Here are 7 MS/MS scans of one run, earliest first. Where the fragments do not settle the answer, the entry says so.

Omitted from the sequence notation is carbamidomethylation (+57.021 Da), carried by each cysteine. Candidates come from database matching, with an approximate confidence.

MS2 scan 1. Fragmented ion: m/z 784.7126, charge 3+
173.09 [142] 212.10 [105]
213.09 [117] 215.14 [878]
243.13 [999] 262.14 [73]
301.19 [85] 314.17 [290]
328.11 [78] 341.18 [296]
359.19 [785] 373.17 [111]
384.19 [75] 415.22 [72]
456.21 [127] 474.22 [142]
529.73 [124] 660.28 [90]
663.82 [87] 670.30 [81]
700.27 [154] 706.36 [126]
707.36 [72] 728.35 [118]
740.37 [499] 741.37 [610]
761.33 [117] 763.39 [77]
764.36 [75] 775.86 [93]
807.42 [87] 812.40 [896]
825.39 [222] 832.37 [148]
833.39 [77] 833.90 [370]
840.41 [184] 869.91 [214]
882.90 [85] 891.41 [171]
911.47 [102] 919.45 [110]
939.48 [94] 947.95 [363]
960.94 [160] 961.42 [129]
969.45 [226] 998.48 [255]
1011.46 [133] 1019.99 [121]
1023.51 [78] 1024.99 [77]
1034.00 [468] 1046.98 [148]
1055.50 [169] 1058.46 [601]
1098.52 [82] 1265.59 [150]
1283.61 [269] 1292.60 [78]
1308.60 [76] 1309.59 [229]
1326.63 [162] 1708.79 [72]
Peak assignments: nothing assigned
Plausible peptides: unidentified

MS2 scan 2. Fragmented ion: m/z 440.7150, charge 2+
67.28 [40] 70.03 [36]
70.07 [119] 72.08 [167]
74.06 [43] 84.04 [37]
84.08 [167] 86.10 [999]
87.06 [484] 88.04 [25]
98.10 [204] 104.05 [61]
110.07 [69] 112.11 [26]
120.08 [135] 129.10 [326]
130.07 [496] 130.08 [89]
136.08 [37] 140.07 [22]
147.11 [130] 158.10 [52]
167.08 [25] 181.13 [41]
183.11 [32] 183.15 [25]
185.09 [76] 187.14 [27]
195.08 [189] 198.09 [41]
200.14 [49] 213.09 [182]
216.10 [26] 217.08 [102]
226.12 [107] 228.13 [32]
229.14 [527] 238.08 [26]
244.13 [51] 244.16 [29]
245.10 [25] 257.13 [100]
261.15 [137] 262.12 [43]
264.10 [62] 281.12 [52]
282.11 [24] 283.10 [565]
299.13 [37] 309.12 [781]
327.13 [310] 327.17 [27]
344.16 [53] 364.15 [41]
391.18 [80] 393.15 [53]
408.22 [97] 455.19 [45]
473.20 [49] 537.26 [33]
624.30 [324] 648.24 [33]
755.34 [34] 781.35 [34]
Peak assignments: y1 +K (147.11) | y2 +N (261.15) | y3 +F (408.22) | y4 +E (537.26) | y5 +S (624.30) | y6 +M (755.34) | b2 +(+26.02)-VM (257.13) | b3 +S (344.16) | b4 +E (473.20) | y1-18 (129.10) | y1-17 (130.08) | y2-17 (244.13) | b4-18 (455.19) | a1 (98.10) | a2 (229.14) | internal SEF (364.15) | immonium V (72.08) | immonium E-18 (84.04) | immonium K-17 (84.08) | immonium N (87.06) | immonium M (104.05) | immonium F (120.08)
Plausible peptides: {"(+26.02)-VMSEFNK": "90%"}

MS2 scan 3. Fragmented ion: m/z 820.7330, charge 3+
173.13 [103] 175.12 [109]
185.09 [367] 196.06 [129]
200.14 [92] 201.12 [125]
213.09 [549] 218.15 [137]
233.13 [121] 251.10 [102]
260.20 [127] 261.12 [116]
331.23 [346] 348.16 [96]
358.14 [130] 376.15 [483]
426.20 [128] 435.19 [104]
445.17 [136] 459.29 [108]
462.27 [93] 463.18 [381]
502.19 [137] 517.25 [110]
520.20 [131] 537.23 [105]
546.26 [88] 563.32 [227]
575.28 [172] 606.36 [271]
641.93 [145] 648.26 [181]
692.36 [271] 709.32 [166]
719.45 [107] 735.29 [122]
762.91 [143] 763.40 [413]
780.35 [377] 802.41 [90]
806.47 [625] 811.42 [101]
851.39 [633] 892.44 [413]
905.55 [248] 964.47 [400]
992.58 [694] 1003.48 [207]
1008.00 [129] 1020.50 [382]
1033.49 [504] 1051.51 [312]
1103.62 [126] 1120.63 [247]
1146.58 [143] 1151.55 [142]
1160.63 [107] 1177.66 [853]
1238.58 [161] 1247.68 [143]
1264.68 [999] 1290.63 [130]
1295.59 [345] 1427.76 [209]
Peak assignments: y2 +AK (218.15) | y3 +L (331.23) | y4 +M (462.27) | y5 +T (563.32) | y6 +E (692.36) | y7 +A (763.40) | y8 +E (892.44) | y9 +Q (1020.50) | y10 +M (1151.55) | y11 +S (1238.58) | y12 +G (1295.59) | b6 (709.32) | b7 +A (780.35) | b8 +A (851.39) | b8(2+) (426.20) | b9 +L (964.47) | b10 +S (1051.51) | y2-18 (200.14) | y2-17 (201.12) | y9-17 (1003.48) | b10-18 (1033.49) | b10-18(2+) (517.25) | b11-18 (1146.58) | b13-18 (1290.63)
Plausible peptides: {"ALEHEEAALSLGSMQEAETMLAK picked at isotope +1": "99%"}

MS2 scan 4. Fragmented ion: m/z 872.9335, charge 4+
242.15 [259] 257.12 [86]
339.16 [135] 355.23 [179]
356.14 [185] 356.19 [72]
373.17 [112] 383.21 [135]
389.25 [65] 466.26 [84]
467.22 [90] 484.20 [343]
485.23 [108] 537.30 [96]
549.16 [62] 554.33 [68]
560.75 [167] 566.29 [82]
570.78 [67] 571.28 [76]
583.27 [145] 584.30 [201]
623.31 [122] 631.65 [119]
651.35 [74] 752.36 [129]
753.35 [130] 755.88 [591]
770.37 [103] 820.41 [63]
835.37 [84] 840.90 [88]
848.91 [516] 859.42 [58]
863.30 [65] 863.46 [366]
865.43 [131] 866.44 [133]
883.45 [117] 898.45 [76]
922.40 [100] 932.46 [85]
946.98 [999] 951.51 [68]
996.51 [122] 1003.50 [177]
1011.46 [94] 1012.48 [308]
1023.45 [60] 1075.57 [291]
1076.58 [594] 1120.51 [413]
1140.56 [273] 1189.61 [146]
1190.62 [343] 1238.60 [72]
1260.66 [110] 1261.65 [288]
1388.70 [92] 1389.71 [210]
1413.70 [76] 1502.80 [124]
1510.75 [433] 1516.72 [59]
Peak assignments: y3 +TLR (389.25) | y8 (932.46) | y9 +A (1003.50) | y10 +H (1140.56) | y10(2+) (570.78) | y13 +SSV (1413.70) | y14 +P (1510.75) | y14(2+) (755.88) | y15(2+) +W (848.91) | y15(3+) (566.29) | y16(2+) +V (898.45) | y17(2+) +P (946.98) | y17(3+) (631.65) | y18(2+) +V (996.51) | b4 (485.23) | b5 +V (584.30) | b7 +GE (770.37) | b8 +L (883.45) | b9 +E (1012.48) | b11 +PE (1238.60) | b3-18 (339.16) | b4-18 (467.22) | b6-18 (623.31) | b7-18 (752.36) | b8-18 (865.43) | internal QQ (257.12) | internal EPE (356.14) | internal VQQ (356.19) | internal PVW (383.21) | internal PEEQ (484.20) | internal PEEQV (583.27) | y10(2+) 13C (571.28) | b8-18 13C (866.44)
Plausible peptides: {"EVQQVGELEPEEQVPVWPSSVHAEVAEDTLR picked at isotope +2": "99%"}

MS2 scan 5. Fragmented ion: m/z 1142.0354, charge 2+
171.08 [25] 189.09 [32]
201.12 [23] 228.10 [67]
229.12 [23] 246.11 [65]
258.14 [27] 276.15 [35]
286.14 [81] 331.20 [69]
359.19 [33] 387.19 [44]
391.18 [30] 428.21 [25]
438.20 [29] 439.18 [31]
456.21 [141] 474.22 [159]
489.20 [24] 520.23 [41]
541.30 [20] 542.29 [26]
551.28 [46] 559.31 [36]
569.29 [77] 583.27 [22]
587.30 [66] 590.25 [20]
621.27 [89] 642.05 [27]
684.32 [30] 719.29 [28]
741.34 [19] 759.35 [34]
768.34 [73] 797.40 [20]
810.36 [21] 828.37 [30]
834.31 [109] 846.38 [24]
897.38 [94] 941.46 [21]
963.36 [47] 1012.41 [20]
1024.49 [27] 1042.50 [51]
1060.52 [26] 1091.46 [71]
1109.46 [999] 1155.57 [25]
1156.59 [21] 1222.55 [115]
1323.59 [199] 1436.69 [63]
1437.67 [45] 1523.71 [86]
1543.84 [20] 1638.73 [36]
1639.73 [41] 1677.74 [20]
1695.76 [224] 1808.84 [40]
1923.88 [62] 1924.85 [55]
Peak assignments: y2 +EK (276.15) | y3 +D (391.18) | y4 +E (520.23) | y5 +T (621.27) | y6 +F (768.34) | y7 +E (897.38) | y8 +D (1012.41) | y9 +P (1109.46) | y10 +I (1222.55) | y11 +T (1323.59) | y12 +L (1436.69) | y13 +S (1523.71) | y14 +D (1638.73) | y15 +G (1695.76) | y16 +I (1808.84) | y17 +D (1923.88) | b2 +ST (189.09) | b3 +G (246.11) | b4 +I (359.19) | b5 +D (474.22) | b6 +I (587.30) | b8 +GD (759.35) | b9 +S (846.38) | b11 +LT (1060.52) | y2-18 (258.14) | y9-18 (1091.46) | y15-18 (1677.74) | b2-18 (171.08) | b3-18 (228.10) | b5-18 (456.21) | b6-18 (569.29) | b8-18 (741.34) | b9-18 (828.37) | b10-18 (941.46) | b11-18 (1042.50) | a4 (331.20) | a6 (559.31) | internal SL (201.12) | internal ID (229.12) | internal GID (286.14) | internal TGID (387.19) | internal PDEF (489.20) | internal PDEFT (590.25) | internal PDEFTE (719.29) | y14 13C (1639.73)
Plausible peptides: {"STGIDIGDSLTIPDEFTEDEK picked at isotope +1": "99%"}

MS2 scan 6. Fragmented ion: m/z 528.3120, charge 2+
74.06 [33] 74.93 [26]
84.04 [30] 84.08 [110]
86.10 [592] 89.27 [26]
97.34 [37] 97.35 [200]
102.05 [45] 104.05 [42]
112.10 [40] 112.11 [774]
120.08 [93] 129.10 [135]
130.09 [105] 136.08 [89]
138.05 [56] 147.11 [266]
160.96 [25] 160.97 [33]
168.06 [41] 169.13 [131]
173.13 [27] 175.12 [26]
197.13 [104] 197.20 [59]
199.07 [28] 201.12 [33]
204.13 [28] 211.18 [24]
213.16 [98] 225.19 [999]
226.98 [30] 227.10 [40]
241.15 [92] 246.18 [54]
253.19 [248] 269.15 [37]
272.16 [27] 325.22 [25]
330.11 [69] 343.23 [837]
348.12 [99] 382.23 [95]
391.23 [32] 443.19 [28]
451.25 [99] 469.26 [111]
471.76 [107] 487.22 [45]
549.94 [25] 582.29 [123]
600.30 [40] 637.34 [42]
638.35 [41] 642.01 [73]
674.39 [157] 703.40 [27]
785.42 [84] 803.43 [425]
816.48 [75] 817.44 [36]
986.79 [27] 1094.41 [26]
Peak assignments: y1 +K (147.11) | y2 +V (246.18) | y3 +P (343.23) | y6 +SMI (674.39) | y7 +E (803.43) | b2 +(+26.02)-LL (253.19) | b3 +E (382.23) | b4 +S (469.26) | b5 +M (600.30) | y1-18 (129.10) | y1-17 (130.09) | y3-18 (325.22) | y7-18 (785.42) | b4-18 (451.25) | b5-18 (582.29) | a1 (112.11) | a2 (225.19) | internal PV-28 (169.13) | internal PV (197.13) | internal ESM-18 (330.11) | internal ESM (348.12) | immonium E-18 (84.04) | immonium K-17 (84.08) | immonium L/I (86.10) | immonium E (102.05) | immonium M (104.05)
Plausible peptides: {"(+26.02)-LLESMIPVK": "90%"}

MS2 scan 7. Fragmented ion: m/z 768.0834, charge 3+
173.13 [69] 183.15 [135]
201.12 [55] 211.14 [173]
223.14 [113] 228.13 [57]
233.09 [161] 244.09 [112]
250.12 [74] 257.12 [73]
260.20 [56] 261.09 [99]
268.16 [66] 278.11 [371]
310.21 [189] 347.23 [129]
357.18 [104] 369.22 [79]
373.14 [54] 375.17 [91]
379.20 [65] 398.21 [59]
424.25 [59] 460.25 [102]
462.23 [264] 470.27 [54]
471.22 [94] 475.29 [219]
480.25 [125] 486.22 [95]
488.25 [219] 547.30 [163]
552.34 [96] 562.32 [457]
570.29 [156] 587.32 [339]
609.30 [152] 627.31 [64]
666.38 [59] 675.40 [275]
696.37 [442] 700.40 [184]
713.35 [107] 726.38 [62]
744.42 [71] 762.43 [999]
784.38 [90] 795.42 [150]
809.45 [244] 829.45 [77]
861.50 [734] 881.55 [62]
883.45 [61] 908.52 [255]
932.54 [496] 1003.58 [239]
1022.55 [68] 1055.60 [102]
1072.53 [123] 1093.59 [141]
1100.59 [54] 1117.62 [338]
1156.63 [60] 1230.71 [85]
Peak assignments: b2 +YN (278.11) | b3 +P (375.17) | b4 +L (488.25) | b5 +V (587.32) | b6 +L (700.40) | b7 +E (829.45) | b9 +NE (1072.53) | b2-17 (261.09) | b4-17 (471.22) | b5-17 (570.29) | a2 (250.12) | a4 (460.25)
Plausible peptides: {"YNPLVLENELNAALGLSGASVR picked at isotope +2": "75%"}

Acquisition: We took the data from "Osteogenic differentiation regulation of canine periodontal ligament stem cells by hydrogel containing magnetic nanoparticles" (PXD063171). The analysed material came from Canis lupus lupus. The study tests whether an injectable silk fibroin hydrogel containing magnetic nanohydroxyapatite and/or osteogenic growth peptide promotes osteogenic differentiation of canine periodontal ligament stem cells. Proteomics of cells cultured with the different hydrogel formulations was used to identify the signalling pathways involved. The proteins underwent trypsin digestion. Source instrument: Q Exactive.